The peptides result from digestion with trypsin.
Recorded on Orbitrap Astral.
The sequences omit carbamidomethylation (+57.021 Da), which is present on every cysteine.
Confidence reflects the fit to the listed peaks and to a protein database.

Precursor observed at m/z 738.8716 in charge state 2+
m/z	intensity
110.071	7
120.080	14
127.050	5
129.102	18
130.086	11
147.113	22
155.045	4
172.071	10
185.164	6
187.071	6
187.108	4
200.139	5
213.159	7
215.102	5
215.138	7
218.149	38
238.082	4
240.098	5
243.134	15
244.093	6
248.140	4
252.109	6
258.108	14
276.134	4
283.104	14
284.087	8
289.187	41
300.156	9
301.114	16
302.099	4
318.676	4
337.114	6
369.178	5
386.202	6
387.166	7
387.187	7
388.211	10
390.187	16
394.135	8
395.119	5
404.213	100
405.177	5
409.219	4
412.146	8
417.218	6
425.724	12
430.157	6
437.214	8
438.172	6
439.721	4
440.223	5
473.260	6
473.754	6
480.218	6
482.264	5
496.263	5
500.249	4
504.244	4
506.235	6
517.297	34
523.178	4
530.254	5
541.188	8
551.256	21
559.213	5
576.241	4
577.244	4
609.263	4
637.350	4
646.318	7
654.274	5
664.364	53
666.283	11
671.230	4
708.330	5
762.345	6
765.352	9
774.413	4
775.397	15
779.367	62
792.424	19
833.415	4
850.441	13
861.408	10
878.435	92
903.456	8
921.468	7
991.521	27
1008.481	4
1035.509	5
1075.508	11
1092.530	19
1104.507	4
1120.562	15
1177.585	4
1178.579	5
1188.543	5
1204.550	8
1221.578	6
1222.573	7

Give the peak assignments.
147.113 is y1+, 218.149 is y2+, 289.187 is y3+, 404.213 is y4+, 504.244 is y11++, 1120.562 is y12+, 1177.585 is y13+, 187.071 is b2+, 300.156 is b3+, 129.102 is y1-H2O+, 130.086 is y1-NH3+, 200.139 is y2-H2O+, 386.202 is y4-H2O+, 387.187 is y4-NH3+, 530.254 is y6-H2O+, 258.108 is internal-DAA, 1178.579 is y13+ isotope

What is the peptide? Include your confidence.
ADIGIAM(ox)GIAGSDAAK
P(correct): 99%
Other candidates: none
Probably mixed in: LGEHNIDVLEGNEQFINAAK (3+), giving 437.214 is b4+, 551.256 is b5+, 779.367 is b7+, 878.435 is b8+, 991.521 is b9+